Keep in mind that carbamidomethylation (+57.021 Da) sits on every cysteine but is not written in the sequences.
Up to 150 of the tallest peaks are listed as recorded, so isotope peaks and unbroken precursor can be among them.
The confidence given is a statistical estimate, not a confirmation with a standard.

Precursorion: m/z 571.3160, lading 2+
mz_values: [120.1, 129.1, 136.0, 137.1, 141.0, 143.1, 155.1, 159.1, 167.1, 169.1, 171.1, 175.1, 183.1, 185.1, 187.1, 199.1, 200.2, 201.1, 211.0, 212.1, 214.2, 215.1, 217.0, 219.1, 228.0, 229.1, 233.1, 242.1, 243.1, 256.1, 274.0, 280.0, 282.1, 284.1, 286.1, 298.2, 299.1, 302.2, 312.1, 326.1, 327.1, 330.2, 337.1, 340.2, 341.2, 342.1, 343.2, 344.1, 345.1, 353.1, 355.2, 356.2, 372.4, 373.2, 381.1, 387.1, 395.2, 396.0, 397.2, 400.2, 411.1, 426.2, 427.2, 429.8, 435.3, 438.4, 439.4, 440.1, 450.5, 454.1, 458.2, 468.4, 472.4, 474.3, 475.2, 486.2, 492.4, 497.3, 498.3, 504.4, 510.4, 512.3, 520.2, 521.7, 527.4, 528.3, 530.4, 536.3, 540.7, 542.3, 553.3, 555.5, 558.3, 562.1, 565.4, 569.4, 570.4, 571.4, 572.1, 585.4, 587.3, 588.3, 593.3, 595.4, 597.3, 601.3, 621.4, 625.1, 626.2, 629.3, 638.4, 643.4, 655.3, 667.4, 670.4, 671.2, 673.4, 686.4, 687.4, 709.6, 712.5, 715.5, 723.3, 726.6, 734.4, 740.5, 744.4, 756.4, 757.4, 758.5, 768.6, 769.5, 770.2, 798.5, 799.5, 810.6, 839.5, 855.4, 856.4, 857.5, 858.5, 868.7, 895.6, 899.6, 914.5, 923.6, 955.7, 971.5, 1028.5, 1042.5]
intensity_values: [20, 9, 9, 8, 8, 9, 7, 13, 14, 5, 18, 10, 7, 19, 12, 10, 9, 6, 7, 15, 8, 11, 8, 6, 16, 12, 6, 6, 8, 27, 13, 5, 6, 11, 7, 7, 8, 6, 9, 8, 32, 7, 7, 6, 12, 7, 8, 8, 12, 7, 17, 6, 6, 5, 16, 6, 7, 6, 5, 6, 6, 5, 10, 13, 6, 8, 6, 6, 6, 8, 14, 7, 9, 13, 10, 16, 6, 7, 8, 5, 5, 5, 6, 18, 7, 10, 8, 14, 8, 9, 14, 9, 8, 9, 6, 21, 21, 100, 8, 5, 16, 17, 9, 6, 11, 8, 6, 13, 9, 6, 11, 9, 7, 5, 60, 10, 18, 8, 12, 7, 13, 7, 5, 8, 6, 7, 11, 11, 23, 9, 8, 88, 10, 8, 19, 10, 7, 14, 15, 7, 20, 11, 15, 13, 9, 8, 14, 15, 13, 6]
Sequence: ADSVVVLLCR(+10) (prob. 0.99)
Calculated mass: 1140.6200 Da; Precursor mass error: -2.3 ppm; Share of listed intensity explained: 20%; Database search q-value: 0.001; Organism: Homo sapiens
Assignments:
* 159.1 = a(2)
* 167.1 = y(1)-H2O
* 169.1 = b(2)-H2O
* 185.1 = y(1)
* 187.1 = b(2)
* 256.1 = b(3)-H2O
* 327.1 = y(2)-H2O
* 345.1 = y(2) or a(4)
* 355.2 = b(4)-H2O
* 373.2 = b(4)
* 458.2 = y(3)
* 553.3 = b(6)-H2O or y(4)-H2O
* 670.4 = y(5)
* 769.5 = y(6)
* 955.7 = y(8)

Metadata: Organism of origin: Homo sapiens. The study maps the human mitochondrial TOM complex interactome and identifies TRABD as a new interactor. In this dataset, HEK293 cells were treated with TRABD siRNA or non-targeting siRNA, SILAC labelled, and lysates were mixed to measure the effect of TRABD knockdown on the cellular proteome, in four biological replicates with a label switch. Digestion: trypsin. Peptides were fragmented with HCD and the spectra were recorded on Orbitrap Ascend. Fragment tolerance: 0.5 m/z.